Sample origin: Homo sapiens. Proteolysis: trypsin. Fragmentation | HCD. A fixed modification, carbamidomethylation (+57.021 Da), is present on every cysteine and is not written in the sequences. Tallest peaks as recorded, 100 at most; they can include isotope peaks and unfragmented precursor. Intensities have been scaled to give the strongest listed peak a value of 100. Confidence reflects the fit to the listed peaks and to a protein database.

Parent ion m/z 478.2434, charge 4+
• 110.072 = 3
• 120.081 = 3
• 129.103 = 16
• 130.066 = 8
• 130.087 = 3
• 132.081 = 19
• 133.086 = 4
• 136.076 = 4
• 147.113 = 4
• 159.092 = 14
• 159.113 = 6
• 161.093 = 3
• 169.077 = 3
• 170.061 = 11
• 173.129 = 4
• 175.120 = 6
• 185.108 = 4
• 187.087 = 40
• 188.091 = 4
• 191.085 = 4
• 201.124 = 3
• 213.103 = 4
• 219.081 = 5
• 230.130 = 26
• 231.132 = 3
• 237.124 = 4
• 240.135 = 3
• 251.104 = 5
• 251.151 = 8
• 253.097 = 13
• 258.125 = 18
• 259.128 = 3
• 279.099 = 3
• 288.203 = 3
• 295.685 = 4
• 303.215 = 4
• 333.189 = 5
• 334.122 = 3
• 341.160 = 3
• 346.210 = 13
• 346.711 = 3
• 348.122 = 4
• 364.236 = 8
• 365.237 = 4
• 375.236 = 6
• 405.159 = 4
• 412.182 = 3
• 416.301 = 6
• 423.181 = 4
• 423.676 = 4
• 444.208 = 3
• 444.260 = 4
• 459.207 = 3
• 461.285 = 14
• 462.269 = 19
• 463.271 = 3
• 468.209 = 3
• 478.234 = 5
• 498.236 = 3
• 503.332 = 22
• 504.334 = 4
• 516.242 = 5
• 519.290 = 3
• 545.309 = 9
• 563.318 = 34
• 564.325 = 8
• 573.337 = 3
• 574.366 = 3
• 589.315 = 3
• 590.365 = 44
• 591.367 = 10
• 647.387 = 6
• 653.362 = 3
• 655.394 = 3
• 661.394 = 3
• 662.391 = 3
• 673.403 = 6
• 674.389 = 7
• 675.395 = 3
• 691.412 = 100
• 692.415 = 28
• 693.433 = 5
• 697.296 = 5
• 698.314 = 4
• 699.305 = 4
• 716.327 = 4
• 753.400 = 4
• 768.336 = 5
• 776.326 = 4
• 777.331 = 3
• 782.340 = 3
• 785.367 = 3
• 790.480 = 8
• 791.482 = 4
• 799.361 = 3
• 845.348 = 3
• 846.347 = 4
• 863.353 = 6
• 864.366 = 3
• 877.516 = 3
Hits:
1. AWM[+15.9949]AEKDANSVTSSLRK | high, 99%
Modifications: oxidation on M3
Calculated mass: 1908.9364 Da
Precursor mass error: +4.3 ppm
Share of listed intensity explained: 52%
Bond coverage: 12 of 16
Organism: Homo sapiens
Neutral mass: 1908.944 Da
Peaks accounted for: 691.412 = y6; 590.365 = y5; 692.415 = y6 isotope; 230.130 = a2; 503.332 = y4; 258.125 = b2; 129.103 = y1-H2O; 159.092 = immonium W; 346.210 = y6++; 591.367 = y5 isotope; 790.480 = y7; 674.389 = y6-NH3; 416.301 = y3; 673.403 = y6-H2O; 219.081 = internal M[+15.9949]A; 191.085 = internal M[+15.9949]A-CO; 444.260 = internal SSLR; 405.159 = b3; 348.122 = internal M[+15.9949]AE; 147.113 = y1; 504.334 = y4 isotope; 295.685 = y5++; 791.482 = y7 isotope; 753.400 = y14++; 173.129 = internal VT-CO; 303.215 = y2; 589.315 = y11++; 346.711 = y6++ isotope; 259.128 = b2 isotope; 653.362 = y12++; 231.132 = a2 isotope; 201.124 = internal VT; 675.395 = y6-NH3 isotope; 877.516 = y8; 573.337 = y5-NH3; 130.087 = y1-NH3; 341.160 = b3-CH4SO; 444.208 = internal AEKD; 334.122 = internal WM[+15.9949]